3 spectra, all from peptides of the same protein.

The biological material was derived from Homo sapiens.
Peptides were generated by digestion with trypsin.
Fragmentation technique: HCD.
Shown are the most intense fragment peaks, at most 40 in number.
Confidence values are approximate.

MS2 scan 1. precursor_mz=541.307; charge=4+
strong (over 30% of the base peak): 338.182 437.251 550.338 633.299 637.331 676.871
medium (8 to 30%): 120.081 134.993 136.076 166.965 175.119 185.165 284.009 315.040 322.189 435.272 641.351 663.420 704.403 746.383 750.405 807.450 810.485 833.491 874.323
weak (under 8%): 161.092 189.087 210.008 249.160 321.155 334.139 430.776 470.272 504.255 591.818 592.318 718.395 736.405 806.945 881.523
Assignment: TSYLVLRPHDVAFLLVYR
Confidence: near certain
Annotated peaks: 120.081 imm F | 136.076 imm Y | 161.092 a(2) | 175.119 y(1) | 189.087 b(2) | 321.155 y(2)-NH3 | 334.139 b(3)-H2O | 338.182 y(2) | 437.251 y(3) | 550.338 y(4) | 591.818 b(10)^2 | 592.318 b(10)^2 isotope | 641.351 b(11)^2 | 663.420 y(5) | 676.871 b(12)^2 | 750.405 b(13)^2 | 806.945 b(14)^2 | 807.450 b(14)^2 isotope | 810.485 y(6) | 833.491 b(7) | 881.523 y(7)

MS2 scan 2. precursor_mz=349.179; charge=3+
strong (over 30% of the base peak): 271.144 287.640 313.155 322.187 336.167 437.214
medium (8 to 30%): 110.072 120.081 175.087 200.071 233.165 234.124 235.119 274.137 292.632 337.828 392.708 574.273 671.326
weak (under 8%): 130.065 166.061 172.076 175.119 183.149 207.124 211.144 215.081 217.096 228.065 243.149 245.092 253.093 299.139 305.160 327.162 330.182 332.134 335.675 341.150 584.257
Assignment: NFLPHN(+0.98)FR
Confidence: near certain
Annotated peaks: 110.072 imm H | 120.081 imm F | 175.119 y(1) | 183.149 internal LP-CO | 207.124 internal PH-CO | 211.144 internal LP | 234.124 a(2) | 235.119 internal PH | 245.092 b(2)-NH3 | 253.093 internal HN(+0.98) | 287.640 y(4)^2 | 305.160 b(5)^2 | 322.187 y(2) | 336.167 y(5)^2 | 392.708 y(6)^2 | 437.214 y(3) | 574.273 y(4) | 671.326 y(5)

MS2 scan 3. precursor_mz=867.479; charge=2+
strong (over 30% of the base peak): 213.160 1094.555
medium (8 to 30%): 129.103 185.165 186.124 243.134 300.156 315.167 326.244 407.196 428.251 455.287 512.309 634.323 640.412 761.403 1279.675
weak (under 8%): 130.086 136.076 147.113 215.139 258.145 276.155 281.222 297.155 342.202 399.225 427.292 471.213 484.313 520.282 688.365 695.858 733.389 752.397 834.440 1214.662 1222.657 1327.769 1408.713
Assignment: IVIEGKPYTVNLMQ(+0.98)K
Confidence: near certain
Annotated peaks: 129.103 y(1)-H2O | 130.086 y(1)-NH3 | 136.076 imm Y | 147.113 y(1) | 185.165 a(2) | 186.124 internal GK | 213.160 b(2) | 215.139 internal IE-CO | 243.134 internal IE | 258.145 y(2)-H2O | 276.155 y(2) | 297.155 internal EGK-H2O | 300.156 internal IEG | 315.167 internal EGK | 326.244 b(3) | 342.202 internal VIE | 399.225 internal VIEG | 407.196 y(3) | 427.292 a(4) | 428.251 internal IEGK | 455.287 b(4) | 484.313 a(5) | 512.309 b(5) | 520.282 y(4) | 634.323 y(5) | 688.365 internal PYTVNL | 695.858 y(12)-H2O^2 | 733.389 y(6) | 752.397 y(13)-H2O^2 | 761.403 y(13)^2 | 834.440 y(7) | 1094.555 y(9) | 1222.657 y(10) | 1279.675 y(11) | 1327.769 b(12) | 1408.713 y(12)

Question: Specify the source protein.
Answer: Disintegrin and metalloproteinase domain-containing protein 2 (ADAM2, Q99965).

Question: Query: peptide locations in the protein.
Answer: IVIEGKPYTVNLMQK (49-63), NFLPHNFR (64-71), TSYLVLRPHDVAFLLVYR (255-272).

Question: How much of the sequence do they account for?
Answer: 41 of the 735 residues, or 6%.